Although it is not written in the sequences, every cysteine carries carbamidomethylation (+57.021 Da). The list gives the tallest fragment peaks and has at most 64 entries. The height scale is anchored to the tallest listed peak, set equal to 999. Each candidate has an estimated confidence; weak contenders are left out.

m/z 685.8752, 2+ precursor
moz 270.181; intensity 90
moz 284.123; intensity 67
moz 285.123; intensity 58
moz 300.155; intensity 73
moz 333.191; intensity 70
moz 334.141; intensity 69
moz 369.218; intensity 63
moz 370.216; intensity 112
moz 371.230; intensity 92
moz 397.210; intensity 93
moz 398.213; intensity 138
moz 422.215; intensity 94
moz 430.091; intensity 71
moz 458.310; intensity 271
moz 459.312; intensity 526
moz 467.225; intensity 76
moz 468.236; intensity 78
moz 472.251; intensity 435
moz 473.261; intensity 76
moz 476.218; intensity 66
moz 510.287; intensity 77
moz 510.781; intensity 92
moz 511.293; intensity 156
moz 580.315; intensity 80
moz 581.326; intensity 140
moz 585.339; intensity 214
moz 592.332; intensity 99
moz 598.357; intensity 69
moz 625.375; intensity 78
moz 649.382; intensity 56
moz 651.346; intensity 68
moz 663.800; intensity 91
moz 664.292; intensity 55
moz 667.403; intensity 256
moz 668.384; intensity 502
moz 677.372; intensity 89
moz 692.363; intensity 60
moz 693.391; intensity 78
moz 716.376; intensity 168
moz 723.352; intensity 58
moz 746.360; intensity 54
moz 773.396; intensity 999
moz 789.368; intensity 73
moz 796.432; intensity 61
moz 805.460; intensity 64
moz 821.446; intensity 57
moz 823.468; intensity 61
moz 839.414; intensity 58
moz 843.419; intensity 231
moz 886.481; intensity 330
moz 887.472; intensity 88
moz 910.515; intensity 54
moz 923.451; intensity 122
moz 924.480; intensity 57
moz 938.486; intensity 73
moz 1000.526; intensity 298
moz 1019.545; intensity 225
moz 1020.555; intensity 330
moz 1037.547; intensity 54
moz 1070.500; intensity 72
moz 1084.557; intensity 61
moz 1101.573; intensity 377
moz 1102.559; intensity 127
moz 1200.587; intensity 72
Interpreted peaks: 472.251 -> y4 | 585.339 -> y5 +L | 716.376 -> y6 +M | 773.396 -> y7 +G | 886.481 -> y8 +L | 1000.526 -> y9 +N | 1101.573 -> y10 +T | 270.181 -> b3 +GLV | 371.230 -> b4 +T | 598.357 -> b6 +NL | 581.326 -> b6-NH3
Likeliest peptide: GLVTNLGMLPAER
Est. probability: 0.99
Other candidates: none in contention
Molecular formula: C59H103N17O18S
Monoisotopic mass: 1369.7388 Da
Precursor mass error: -2.1 ppm
Matched intensity: 35%
Cleavages seen: 7 of 12
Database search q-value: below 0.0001
Further peaks fit a co-eluting peptide: MDKTPGGTPFPTQLLYER, charge 3, m/z 684.35; its peaks: 467.225 -> y3 | 476.218 -> b4 | 693.391 -> y5 | 821.446 -> y6 | 1019.545 -> y8

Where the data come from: The biological material was derived from Myxococcus xanthus DK 1622. Sample details: strain: DK1622 background; material: cells. Proteins were cut into peptides with trypsin. Acquisition details: instrument Orbitrap Exploris 480, fragmentation HCD.